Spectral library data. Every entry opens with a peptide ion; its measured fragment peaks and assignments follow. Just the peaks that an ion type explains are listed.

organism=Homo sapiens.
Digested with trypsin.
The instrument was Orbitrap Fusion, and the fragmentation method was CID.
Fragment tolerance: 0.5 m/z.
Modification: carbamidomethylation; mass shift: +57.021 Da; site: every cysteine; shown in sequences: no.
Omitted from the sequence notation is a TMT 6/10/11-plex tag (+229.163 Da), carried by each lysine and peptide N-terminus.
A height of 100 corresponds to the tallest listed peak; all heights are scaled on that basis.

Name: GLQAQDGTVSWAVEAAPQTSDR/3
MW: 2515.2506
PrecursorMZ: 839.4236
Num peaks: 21
478.20 2 y4+
599.41 2 b4+
678.01 23 b11-H2O++
703.32 100 y6+
704.38 24 y6+ M+1
722.49 50 b12++
727.35 5 b5+
772.04 44 b13++
774.31 57 y7+
845.31 5 y8+
863.06 9 b15-H2O++
872.02 86 b15++
907.63 80 b16++
974.65 18 y9+
1000.27 5 b8+
1070.47 4 b19++
1099.36 26 b9+
1100.47 8 b9+ M+1
1372.52 5 b11+
1373.57 3 b11+ M+1
1443.76 4 b12+
Match confidence: 99%

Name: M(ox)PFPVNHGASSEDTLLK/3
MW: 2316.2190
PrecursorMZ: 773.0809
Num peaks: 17
376.29 79 y1+
489.37 100 y2+
563.54 63 b8++
599.14 72 b9++
602.31 59 y3+
621.40 32 b3+
693.76 45 y11++
703.45 58 y4+
704.39 31 y4+ M+1
718.47 24 b4+
750.37 58 b12++
808.15 95 b13++
817.32 25 b5+
818.36 69 y5+
915.23 75 b15++
971.08 54 y16++
971.92 58 b16++
Match confidence: 99%

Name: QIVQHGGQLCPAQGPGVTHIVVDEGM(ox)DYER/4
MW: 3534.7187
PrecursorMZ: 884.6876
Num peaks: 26
418.24 8 b5++
539.56 55 b8++
570.37 9 b3+
582.15 13 y4+
596.11 38 b9++
676.04 63 b10++
732.63 58 b19+++
759.75 10 b12++
770.28 60 b20+++
786.23 12 y6+
803.30 57 b21+++
835.23 14 b5+
852.67 35 b14++
868.88 100 y15++
915.14 16 y7+
945.34 10 y17++
946.86 13 y26+++
979.03 12 b17++
1030.08 21 y8+
1093.19 35 y20++
1129.11 24 y9+
1130.10 9 y9+ M+1
1228.31 29 y10+
1229.43 27 y10+ M+1
1341.52 11 y11+
1351.27 22 y25++
Match confidence: 99%